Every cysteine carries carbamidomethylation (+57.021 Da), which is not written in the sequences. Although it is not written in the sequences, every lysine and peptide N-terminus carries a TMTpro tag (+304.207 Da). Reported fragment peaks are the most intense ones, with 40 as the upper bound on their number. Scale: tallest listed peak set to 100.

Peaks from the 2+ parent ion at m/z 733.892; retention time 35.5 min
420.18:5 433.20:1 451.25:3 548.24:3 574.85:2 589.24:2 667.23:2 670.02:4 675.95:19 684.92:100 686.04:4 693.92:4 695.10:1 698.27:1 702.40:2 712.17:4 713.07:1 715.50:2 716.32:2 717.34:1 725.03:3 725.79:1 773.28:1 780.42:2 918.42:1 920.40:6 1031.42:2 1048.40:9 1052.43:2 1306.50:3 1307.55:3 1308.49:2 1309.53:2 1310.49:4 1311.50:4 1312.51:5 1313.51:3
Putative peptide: NESRSGSNRR (prob. 80%)
Neutral mass: 1465.769 Da
Matched peaks: 589.24 = y5, 675.95 = y6, 1048.40 = y9, 548.24 = b2, 451.25 = y8-H2O^2+, 725.03 = prec-H2O^2+

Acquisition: The analysed material came from Homo sapiens. Conditions of this sample: material: retina (macular punch inferior to fovea); mixed in multiplex: post-mortem interval 12 h and 18 h, 7 donors; fraction: high pH fraction 20% acetonitrile. Peptides were produced with trypsin as the protease. Spectra from Orbitrap Eclipse, fragmentation method CID. The fragment scans are low resolution (about ±0.5 m/z).